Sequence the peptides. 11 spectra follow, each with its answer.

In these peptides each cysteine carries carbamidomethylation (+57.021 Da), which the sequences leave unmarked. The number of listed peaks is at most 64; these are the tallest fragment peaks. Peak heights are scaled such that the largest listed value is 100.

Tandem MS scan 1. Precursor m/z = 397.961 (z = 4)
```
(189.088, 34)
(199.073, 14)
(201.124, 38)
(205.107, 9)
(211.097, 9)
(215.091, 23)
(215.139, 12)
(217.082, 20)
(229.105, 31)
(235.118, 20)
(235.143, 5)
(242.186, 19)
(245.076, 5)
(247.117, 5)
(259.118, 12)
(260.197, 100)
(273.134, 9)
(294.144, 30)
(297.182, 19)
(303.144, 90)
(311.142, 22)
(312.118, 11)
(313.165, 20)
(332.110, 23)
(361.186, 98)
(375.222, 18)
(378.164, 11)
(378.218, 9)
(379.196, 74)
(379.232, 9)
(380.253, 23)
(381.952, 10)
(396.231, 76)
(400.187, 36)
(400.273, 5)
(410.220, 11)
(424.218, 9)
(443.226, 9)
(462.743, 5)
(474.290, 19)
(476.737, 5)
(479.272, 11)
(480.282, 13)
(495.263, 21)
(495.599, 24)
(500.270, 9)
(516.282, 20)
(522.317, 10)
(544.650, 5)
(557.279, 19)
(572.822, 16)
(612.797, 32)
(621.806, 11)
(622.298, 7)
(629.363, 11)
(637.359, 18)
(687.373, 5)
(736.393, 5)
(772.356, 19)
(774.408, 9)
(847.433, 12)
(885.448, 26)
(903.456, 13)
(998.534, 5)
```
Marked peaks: y2 +LK = 260.197, y3 +D = 375.222, y4 +V = 474.290, y5 +Y = 637.359, y6 +H = 774.408, y7 +E = 903.456, y8(2+) +K = 516.282, y9(2+) +L = 572.822, y10(2+) +L = 629.363, b2 +SE = 217.082, b3 +D = 332.110, b8(2+) = 476.737, y2-18 = 242.186, y6-17(2+) = 379.196, y7-18 = 885.448, y7-18(2+) = 443.226, b2-18 = 199.073, a2 = 189.088, internal YVD = 378.164
Best candidate: SEDLLKEHYVDLK
Reliability: very high
Monoisotopic mass: 1587.8144 Da
Backbone bonds with an ion: 10 of 12
Protein: Nucleoside diphosphate kinase A (NME1, P15531)
Species: Homo sapiens
Order not fixed by the main ion series: S1-E2, L12-K13

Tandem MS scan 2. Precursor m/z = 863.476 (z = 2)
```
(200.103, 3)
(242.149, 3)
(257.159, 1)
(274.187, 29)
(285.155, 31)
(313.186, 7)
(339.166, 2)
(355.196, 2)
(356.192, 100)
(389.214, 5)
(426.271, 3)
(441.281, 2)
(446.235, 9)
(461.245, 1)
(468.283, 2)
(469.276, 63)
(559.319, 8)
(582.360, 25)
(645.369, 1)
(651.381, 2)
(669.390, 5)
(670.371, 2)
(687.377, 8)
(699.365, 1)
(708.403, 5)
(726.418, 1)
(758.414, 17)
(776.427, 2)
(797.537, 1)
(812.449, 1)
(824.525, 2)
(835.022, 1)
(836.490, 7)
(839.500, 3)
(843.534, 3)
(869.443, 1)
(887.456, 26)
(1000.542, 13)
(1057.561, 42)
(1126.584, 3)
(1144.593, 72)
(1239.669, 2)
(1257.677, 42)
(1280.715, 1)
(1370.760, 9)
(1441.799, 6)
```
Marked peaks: y2 +VR = 274.187, y3 +D = 389.214, y4 +G = 446.235, y5 +L = 559.319, y6 +Q = 687.377, y7 +A = 758.414, y8 +E = 887.456, y9 +I = 1000.542, y10 +G = 1057.561, y11 +S = 1144.593, y12 +I = 1257.677, y13 +L = 1370.760, y14 +A = 1441.799, b2 +[Carbamyl]-IQ = 285.155, b3 +A = 356.192, b4 +L = 469.276, b5 +I = 582.360, b6 +S = 669.390, b7 +G = 726.418, b8 +I = 839.500, b12 = 1280.715, y8-18 = 869.443, y11-18 = 1126.584, y12-18 = 1239.669, y15-18(2+) = 776.427, b3-17 = 339.166, b6-18 = 651.381, b7-18 = 708.403, a2 = 257.159, a4 = 441.281, internal QA = 200.103, internal QL = 242.149, internal QAL = 313.186, internal QALI = 426.271
Best candidate: [Carbamyl]-IQALISGIEAQLGDVR
Reliability: very high
Monoisotopic mass: 1724.9421 Da
Backbone bonds with an ion: 13 of 15
Protein: Keratin, type I cytoskeletal 19 (KRT19, P08727)
Species: Homo sapiens
Order not fixed by the main ion series: I1-Q2, V15-R16

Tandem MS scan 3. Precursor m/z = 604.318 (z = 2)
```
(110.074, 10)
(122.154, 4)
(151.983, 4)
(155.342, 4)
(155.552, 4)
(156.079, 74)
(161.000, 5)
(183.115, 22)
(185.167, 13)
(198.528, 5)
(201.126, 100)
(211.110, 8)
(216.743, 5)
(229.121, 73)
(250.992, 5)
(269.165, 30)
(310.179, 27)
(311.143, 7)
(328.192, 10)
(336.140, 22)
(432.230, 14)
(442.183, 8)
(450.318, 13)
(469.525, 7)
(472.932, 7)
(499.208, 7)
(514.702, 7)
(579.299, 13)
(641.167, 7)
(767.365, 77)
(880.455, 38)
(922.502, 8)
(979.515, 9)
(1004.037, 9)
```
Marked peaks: y1 +H = 156.079, y2 +L = 269.165, y3 +Y = 432.230, y4 +F = 579.299, y6 +GM = 767.365, y7 +L = 880.455, y8 +V = 979.515, b2 +EV = 229.121, b3 +V = 328.192, b2-18 = 211.110, b3-18 = 310.179, a2 = 201.126, internal FY = 311.143, internal GMF = 336.140, internal MFY = 442.183, internal GMFY = 499.208, imm(H) = 110.074
Best candidate: EVVLGMFYLH
Reliability: very high
Monoisotopic mass: 1206.6107 Da
Backbone bonds with an ion: 7 of 9
Protein: Receptor-interacting serine/threonine-protein kinase 3 (RIPK3, Q9Y572)
Species: Homo sapiens
Order not fixed by the main ion series: E1-V2, G5-M6

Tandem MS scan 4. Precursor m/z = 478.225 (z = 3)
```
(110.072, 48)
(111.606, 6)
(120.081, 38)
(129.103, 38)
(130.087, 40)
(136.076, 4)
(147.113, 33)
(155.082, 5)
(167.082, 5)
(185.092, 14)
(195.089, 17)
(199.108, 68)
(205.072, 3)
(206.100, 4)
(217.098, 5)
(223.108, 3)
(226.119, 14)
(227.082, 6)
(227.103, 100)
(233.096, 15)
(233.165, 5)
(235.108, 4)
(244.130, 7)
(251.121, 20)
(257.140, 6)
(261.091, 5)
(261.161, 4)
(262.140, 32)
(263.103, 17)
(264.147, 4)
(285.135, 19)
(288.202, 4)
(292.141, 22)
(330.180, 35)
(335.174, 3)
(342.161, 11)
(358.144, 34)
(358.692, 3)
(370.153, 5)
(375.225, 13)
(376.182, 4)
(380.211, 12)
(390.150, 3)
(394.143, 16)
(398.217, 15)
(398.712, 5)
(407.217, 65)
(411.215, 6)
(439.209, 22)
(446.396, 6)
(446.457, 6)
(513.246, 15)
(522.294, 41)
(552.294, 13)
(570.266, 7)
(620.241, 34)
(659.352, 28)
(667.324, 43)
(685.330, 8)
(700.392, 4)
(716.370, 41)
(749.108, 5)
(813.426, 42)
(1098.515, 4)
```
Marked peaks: y1 +K = 147.113, y2 +D = 262.140, y3 +L = 375.225, y4 +F = 522.294, y5 +H = 659.352, y5(2+) = 330.180, y6 +G = 716.370, y6(2+) = 358.692, y7 +P = 813.426, y7(2+) = 407.217, b2 +PE = 227.103, b3 +M = 358.144, b5 +FD = 620.241, y1-18 = 129.103, y1-17 = 130.087, y2-18 = 244.130, a2 = 199.108, internal PG = 155.082, internal GH = 195.089, internal EM-28 = 233.096, internal FL-28 = 233.165, internal FD-28 = 235.108, internal HF-28 = 257.140, internal EM = 261.091, internal FL = 261.161, internal FD = 263.103, internal HF = 285.135, internal PGH = 292.141, internal MFD = 394.143, internal HFL = 398.217, internal PGHF = 439.209, internal HFLD = 513.246, internal PGHFL = 552.294, internal PGHFLD = 667.324, imm(H) = 110.072, imm(F) = 120.081
Best candidate: PEMFDPGHFLDK
Reliability: very high
Monoisotopic mass: 1431.6493 Da
Backbone bonds with an ion: 9 of 11
Protein: Cytochrome P450 2C18 (CYP2C18, P33260)
Species: Homo sapiens
Order not fixed by the main ion series: P1-E2, F4-D5

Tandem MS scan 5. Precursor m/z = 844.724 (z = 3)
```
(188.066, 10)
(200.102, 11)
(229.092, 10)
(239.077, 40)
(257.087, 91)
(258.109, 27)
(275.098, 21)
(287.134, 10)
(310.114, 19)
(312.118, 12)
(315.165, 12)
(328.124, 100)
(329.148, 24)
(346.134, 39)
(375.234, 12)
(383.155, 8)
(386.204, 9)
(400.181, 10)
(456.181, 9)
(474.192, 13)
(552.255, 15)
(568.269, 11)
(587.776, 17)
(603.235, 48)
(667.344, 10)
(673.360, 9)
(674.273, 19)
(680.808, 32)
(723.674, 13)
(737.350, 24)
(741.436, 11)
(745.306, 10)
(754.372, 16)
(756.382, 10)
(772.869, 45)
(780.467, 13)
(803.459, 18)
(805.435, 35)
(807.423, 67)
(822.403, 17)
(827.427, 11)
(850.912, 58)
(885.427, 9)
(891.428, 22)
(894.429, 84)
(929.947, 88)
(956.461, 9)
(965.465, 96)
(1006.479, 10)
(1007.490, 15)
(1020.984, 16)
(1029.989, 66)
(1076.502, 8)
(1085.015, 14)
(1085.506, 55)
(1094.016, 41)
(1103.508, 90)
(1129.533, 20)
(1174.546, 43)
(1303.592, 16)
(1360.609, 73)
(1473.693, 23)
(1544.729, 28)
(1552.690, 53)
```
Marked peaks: y3 +SLR = 375.234, y5 +YE = 667.344, y6 +S = 754.372, y7 +H = 891.428, y9 +PD = 1103.508, y9(2+) = 552.255, y10 +A = 1174.546, y10(2+) = 587.776, y11 +E = 1303.592, y12 +G = 1360.609, y12(2+) = 680.808, y13 +L = 1473.693, y13(2+) = 737.350, y14 +A = 1544.729, y14(2+) = 772.869, y15(2+) +V = 822.403, y16(2+) +G = 850.912, y17(2+) +S = 894.429, y18(2+) +A = 929.947, y9-18 = 1085.506, y17-18(2+) = 885.427, internal AQ = 200.102, internal QE = 258.109, internal SAQ = 287.134, internal ASGV = 315.165, internal AQE = 329.148
Best candidate: [Acetyl]-SSAQEEASGVALGEAPDHSYESLR
Reliability: very high
Monoisotopic mass: 2531.1412 Da
Backbone bonds with an ion: 14 of 23
Protein: Delta(3,5)-Delta(2,4)-dienoyl-CoA isomerase, mitochondrial (ECH1, Q13011)
Species: Homo sapiens
Order not fixed by the main ion series: S1-E6, P16-D17, Y20-E21, S22-R24

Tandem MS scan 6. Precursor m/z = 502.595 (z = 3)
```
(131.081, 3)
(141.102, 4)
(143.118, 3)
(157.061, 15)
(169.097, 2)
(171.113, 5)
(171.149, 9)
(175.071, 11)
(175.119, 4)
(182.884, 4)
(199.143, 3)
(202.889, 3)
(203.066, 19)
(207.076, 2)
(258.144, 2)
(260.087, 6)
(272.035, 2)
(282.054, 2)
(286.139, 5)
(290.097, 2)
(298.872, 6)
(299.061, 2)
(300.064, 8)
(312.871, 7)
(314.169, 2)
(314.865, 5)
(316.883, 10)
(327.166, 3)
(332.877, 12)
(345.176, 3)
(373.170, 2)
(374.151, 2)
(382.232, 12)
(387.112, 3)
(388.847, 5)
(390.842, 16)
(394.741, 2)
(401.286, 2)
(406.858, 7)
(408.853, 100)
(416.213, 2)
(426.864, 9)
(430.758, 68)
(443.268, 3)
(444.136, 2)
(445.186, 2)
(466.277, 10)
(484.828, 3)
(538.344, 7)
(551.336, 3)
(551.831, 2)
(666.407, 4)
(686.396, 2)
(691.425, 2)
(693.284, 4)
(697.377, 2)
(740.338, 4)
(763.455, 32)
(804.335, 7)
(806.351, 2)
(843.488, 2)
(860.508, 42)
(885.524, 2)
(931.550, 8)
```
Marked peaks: y1 +R = 175.119, y3 +LI = 401.286, y4 +H = 538.344, y5 +Q = 666.407, y6 +P = 763.455, y6(2+) = 382.232, y7 +P = 860.508, y7(2+) = 430.758, y8 +A = 931.550, y8(2+) = 466.277, b2 +SD = 203.066, b3 +S = 290.097, y7-17 = 843.488, b4-18 = 387.112, b5-18 = 444.136, a2 = 175.071, internal AP-28 = 141.102, internal GL-28 = 143.118, internal AP = 169.097, internal GL = 171.113, internal SDG = 260.087, internal DGL = 286.139, internal SDGL = 373.170, internal PPQHLI = 686.396
Best candidate: SDSDGLAPPQHLIR
Reliability: very high
Monoisotopic mass: 1504.7634 Da
Backbone bonds with an ion: 9 of 13
Protein: Cellular tumor antigen p53 (TP53, P04637)
Species: Homo sapiens
Order not fixed by the main ion series: S1-D2, D4-L6

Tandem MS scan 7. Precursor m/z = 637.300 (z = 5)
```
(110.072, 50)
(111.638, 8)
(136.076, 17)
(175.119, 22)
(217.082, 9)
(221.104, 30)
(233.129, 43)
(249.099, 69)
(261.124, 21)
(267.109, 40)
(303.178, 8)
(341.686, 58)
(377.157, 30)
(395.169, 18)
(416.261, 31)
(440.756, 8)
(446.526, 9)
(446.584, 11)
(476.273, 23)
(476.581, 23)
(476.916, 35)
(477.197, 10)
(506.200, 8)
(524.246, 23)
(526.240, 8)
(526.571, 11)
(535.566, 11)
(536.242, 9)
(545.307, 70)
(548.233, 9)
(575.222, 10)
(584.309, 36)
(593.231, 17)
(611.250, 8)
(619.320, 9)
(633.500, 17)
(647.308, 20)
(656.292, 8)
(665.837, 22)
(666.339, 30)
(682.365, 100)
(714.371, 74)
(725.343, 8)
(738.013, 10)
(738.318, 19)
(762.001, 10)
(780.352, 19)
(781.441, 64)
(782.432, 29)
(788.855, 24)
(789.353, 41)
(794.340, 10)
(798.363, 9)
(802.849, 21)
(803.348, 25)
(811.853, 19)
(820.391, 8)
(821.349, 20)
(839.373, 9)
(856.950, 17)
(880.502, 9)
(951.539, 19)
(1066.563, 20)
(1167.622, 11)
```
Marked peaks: y1 +R = 175.119, y2 +Q = 303.178, y3 +I = 416.261, y4 +E = 545.307, y5 +H = 682.365, y5(2+) = 341.686, y6 +V = 781.441, y7 +V = 880.502, y7(2+) = 440.756, y8 +A = 951.539, y8(2+) = 476.273, y9 +D = 1066.563, y10 +T = 1167.622, y10(2+) = 584.309, y11(2+) +Y = 665.837, y12(2+) +P = 714.371, y12(3+) = 476.581, internal TD = 217.082, internal PY-28 = 233.129, internal HE-18 = 249.099, internal PY = 261.124, internal HE = 267.109, internal PYTD = 477.197, internal PYTDA = 548.233, internal PYTDAV = 647.308, imm(H) = 110.072, imm(Y) = 136.076, y12(3+)+i = 476.916, y11(2+)+i = 666.339
Best candidate: [Acetyl]-GRNRSPCMQDRSHMPYTDAVVHEIQR
Reliability: high
Monoisotopic mass: 3181.4716 Da
Backbone bonds with an ion: 12 of 25
Protein: Cytochrome P450 2C18 (CYP2C18, P33260)
Species: Homo sapiens
Order not fixed by the main ion series: G1-M14

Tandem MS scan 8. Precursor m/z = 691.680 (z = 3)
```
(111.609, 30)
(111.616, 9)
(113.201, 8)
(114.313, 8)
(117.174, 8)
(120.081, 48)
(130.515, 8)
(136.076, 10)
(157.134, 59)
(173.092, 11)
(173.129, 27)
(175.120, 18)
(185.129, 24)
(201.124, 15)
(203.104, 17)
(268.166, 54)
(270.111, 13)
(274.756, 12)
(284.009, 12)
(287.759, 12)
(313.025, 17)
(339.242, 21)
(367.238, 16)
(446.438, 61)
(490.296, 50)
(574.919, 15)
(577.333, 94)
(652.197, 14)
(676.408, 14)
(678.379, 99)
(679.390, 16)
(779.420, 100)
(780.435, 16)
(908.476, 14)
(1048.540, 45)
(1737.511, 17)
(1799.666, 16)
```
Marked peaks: y1 +R = 175.120, y4 +TTL = 490.296, y5 +S = 577.333, y6 +T = 678.379, y7 +T = 779.420, y8 +E = 908.476, b2 +IA = 185.129, y10-18 = 1048.540, b3-18 = 268.166, b4-18 = 367.238, a2 = 157.134, internal AT = 173.092, internal TV-28 = 173.129, internal TV = 201.124, internal TT = 203.104, imm(F) = 120.081
Best candidate: IATVTDMFGAGTETTSTTLR
Reliability: high
Monoisotopic mass: 2072.0096 Da
Backbone bonds with an ion: 7 of 19
Protein: Cytochrome P450 2C18 (CYP2C18, P33260)
Species: Homo sapiens
Order not fixed by the main ion series: I1-A2, T3-T12, T17-L19

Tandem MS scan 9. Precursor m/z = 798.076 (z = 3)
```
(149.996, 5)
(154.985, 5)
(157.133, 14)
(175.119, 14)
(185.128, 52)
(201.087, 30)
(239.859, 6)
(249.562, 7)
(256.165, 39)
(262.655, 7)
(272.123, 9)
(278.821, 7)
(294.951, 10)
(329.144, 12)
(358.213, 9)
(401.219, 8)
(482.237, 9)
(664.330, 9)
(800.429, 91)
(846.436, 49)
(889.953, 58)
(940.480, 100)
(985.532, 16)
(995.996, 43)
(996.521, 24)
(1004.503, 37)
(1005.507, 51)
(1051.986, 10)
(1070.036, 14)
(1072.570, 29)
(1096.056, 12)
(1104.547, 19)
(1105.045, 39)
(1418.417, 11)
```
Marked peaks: y1 +R = 175.119, y7 = 800.429, y9 +GK = 985.532, y10 +S = 1072.570, y16(2+) = 846.436, y17(2+) +S = 889.953, y18(2+) +T = 940.480, y19(2+) +Q = 1004.503, y21(2+) +AE = 1104.547, b2 +LA = 185.128, b3 +A = 256.165, y19-17(2+) = 995.996, a2 = 157.133, internal AE = 201.087, internal AAE = 272.123, internal AEQ = 329.144, y21(2+)+i = 1105.045
Best candidate: LAAEQTSGSFSQLSGKPQLTADR
Reliability: high
Monoisotopic mass: 2391.2030 Da
Backbone bonds with an ion: 10 of 22
Protein: Golgi-associated RAB2 interactor protein 1A (GARIN1A, Q6NXP2)
Species: Homo sapiens
Order not fixed by the main ion series: L1-A2, G8-L13, G15-K16, P17-D22

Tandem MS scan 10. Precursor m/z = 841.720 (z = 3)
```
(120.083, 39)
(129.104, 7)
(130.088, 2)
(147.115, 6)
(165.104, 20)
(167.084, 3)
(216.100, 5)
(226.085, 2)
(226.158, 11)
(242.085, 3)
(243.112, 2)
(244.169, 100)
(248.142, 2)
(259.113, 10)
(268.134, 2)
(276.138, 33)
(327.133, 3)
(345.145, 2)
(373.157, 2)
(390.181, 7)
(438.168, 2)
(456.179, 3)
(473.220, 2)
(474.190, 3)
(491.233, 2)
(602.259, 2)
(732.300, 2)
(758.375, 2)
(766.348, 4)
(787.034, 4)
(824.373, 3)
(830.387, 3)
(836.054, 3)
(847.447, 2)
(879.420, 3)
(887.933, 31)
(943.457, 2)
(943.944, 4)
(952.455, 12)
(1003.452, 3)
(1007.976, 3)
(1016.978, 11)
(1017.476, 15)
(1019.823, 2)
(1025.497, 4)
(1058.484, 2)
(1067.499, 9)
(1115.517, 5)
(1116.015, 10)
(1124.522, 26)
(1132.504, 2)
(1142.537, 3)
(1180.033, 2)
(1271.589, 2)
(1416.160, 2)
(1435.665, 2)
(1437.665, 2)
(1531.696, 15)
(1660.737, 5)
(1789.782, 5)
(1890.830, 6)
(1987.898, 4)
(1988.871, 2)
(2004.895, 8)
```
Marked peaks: y1 +K = 147.115, y2 +P = 244.169, y15(2+) = 887.933, y16(2+) +E = 952.455, y17(2+) +E = 1016.978, y18(2+) +T = 1067.499, y19(2+) +N = 1124.522, b2 +FQ = 276.138, b3 +N = 390.181, b4 +T = 491.233, y1-18 = 129.104, y1-17 = 130.088, y2-18 = 226.158, y15-17(2+) = 879.420, y16-18(2+) = 943.457, y16-17(2+) = 943.944, y17-18(2+) = 1007.976, y19-18(2+) = 1115.517, y19-17(2+) = 1116.015, b2-17 = 259.113, b3-17 = 373.157, b4-18 = 473.220, b5-18 = 602.259, b6-17 = 732.300, b20-18(2+) = 1180.033, a2 = 248.142, prec-17(3+) = 836.054, internal NT = 216.100, internal QN = 243.112, internal NTE-18 = 327.133, internal NTE = 345.145, internal NTEE = 474.190, imm(F) = 120.083, y17(2+)+i = 1017.476
Best candidate: FQNTEEPYENIRNEGQNTDPK
Reliability: high
Monoisotopic mass: 2522.1310 Da
Backbone bonds with an ion: 7 of 20
Protein: Paired immunoglobulin-like type 2 receptor alpha (PILRA, Q9UKJ1)
Species: Homo sapiens
Order not fixed by the main ion series: F1-Q2, P7-D19

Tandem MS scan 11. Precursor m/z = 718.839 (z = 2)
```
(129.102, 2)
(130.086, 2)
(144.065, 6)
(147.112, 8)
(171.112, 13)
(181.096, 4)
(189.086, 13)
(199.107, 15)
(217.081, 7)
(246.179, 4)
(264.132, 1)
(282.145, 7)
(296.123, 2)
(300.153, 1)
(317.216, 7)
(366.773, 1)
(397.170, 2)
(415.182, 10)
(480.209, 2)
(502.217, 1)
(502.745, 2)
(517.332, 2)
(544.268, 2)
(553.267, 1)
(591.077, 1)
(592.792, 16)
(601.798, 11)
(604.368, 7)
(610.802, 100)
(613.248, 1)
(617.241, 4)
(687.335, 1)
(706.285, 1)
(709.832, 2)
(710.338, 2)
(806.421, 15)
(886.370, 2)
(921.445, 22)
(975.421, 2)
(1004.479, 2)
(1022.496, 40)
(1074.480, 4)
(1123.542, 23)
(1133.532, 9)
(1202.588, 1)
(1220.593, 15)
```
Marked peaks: y1 +K = 147.112, y2 +V = 246.179, y3 +A = 317.216, y5 +SI = 517.332, y6 +S = 604.368, y8 +SD = 806.421, y9 +D = 921.445, y10 +T = 1022.496, y11 +T = 1123.542, y12 +P = 1220.593, y12(2+) = 610.802, b2 +N[Deamidated]T = 217.081, b4 +PT = 415.182, y1-18 = 129.102, y1-17 = 130.086, y10-18 = 1004.479, y10-18(2+) = 502.745, y11-18(2+) = 553.267, y12-18 = 1202.588, y12-18(2+) = 601.798, b3-18 = 296.123, b4-18 = 397.170, b6-18 = 613.248, a2 = 189.086, prec-18(2+) = 709.832, internal AV = 171.112, internal TP-18 = 181.096, internal TP = 199.107, internal TPT-18 = 282.145, internal TPT = 300.153, internal PTTDSD = 617.241, prec-18(2+)+i = 710.338
Best candidate: N[Deamidated]TPTTDSDSSIAVK
Reliability: very high
Monoisotopic mass: 1435.6678 Da
Backbone bonds with an ion: 10 of 13
Protein: Protein kintoun (DNAAF2, Q9NVR5)
Species: Homo sapiens
Order not fixed by the main ion series: N1-T2, S7-D8, S10-I11

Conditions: Source species: Homo sapiens. Acquired with HCD fragmentation.